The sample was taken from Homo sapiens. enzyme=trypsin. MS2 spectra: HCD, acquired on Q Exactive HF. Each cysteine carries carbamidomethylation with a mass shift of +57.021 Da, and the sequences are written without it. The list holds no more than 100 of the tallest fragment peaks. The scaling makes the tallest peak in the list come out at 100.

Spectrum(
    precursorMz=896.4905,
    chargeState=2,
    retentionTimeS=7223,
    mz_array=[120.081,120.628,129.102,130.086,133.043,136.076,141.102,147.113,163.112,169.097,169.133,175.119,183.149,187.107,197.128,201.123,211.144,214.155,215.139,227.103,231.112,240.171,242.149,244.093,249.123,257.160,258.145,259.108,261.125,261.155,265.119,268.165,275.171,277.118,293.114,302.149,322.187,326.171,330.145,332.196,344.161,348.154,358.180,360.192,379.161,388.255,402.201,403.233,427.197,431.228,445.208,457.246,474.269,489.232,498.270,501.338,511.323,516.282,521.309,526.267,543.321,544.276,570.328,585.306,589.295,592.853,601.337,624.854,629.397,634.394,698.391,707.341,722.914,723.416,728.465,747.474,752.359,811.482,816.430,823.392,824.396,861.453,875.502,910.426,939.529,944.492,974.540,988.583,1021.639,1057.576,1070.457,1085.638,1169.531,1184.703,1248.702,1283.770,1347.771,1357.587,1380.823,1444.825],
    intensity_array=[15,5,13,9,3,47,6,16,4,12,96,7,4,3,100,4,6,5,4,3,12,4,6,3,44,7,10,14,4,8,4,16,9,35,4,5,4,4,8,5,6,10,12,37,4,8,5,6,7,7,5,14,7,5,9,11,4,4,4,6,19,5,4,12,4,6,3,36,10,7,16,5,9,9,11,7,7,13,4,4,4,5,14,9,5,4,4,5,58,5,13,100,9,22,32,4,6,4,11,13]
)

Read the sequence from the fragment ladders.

The uncharged mass of the precursor at m/z 896.4905 (2+) is 1790.966 Da.

Take water plus a proton (19.018) as the start and read the y series from the C-terminus:
y1 147.113: +128.095 = K
y2 275.171: +128.058 = Q
y3 388.255: +113.084 = L/I
y4 501.338: +113.083 = L/I
y5 629.397: +128.059 = Q
y6 728.465: +99.068 = V
y7 875.502: +147.037 = M(+15.99)
y8 988.583: +113.081 = L/I
y9 1085.638: +97.055 = P
y10 1248.702: +163.064 = Y
y11 1347.771: +99.069 = V
y12 1444.825: +97.054 = P
Last y ion to MH+: 347.15 = a gap, not read here

b ladder, read from the N-terminal end, beginning with a proton (1.007):
b2 277.118: +276.111 = a gap consistent with E + F
b3 348.154: +71.036 = A
b4 445.208: +97.054 = P
b5 544.276: +99.068 = V
b6 707.341: +163.065 = Y

So far the sequence reads <276.111>APVYPLM[Oxidation]VQLLQK, with masses in place of the unread parts. L is written for L/I.

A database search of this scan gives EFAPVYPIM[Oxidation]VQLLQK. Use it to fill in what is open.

The gap of 276.111 is EF, calculated 276.111.
The whole peptide comes to 1790.964 Da, against 1790.966 measured.

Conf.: confident, 99%
Matched peaks: {"120.081": "imm F", "129.102": "y(1)-H2O", "130.086": "y(1)-NH3", "136.076": "imm Y", "141.102": "int(AP-CO)", "147.113": "y(1)", "169.097": "int(AP)", "169.133": "int(PV-CO)", "183.149": "int(PI-CO)", "197.128": "int(PV)", "211.144": "int(PI)", "214.155": "int(QL-CO)", "242.149": "int(QL)", "249.123": "a(2)", "257.160": "y(2)-H2O", "258.145": "y(2)-NH3", "259.108": "b(2)-H2O", "261.125": "int(YP)", "268.165": "int(APV)", "275.171": "y(2)", "277.118": "b(2)", "330.145": "b(3)-H2O", "348.154": "b(3)", "358.180": "int(PIM[Oxidation])", "360.192": "int(PVY)", "388.255": "y(3)", "427.197": "b(4)-H2O", "431.228": "int(APVY)", "445.208": "b(4)", "457.246": "int(PVYP)", "501.338": "y(4)", "511.323": "y(9)-CH4SO(2+)", "516.282": "a(5)", "526.267": "b(5)-H2O", "543.321": "y(9)(2+)", "544.276": "b(5)", "570.328": "int(PVYPI)", "585.306": "int(PIM[Oxidation]VQ)", "592.853": "y(10)-CH4SO(2+)", "624.854": "y(10)(2+)", "629.397": "y(5)", "698.391": "int(PIM[Oxidation]VQL)", "707.341": "b(6)", "722.914": "y(12)(2+)", "723.416": "y(12)(2+) 13C", "728.465": "y(6)", "875.502": "y(7)", "988.583": "y(8)", "1021.639": "y(9)-CH4SO", "1085.638": "y(9)", "1184.703": "y(10)-CH4SO", "1248.702": "y(10)", "1283.770": "y(11)-CH4SO", "1347.771": "y(11)", "1380.823": "y(12)-CH4SO", "1444.825": "y(12)"}
Likely also present: YTNLSYIGEGAYGMVCSAYDNVNK [z=3] - y(2) 261.155, b(2) 265.119, b(3) 379.161, y(4) 474.269, y(5) 589.295, y(6) 752.359, y(7) 823.392, y(8) 910.426, y(9) 1070.457, y(10) 1169.531, y(12) 1357.587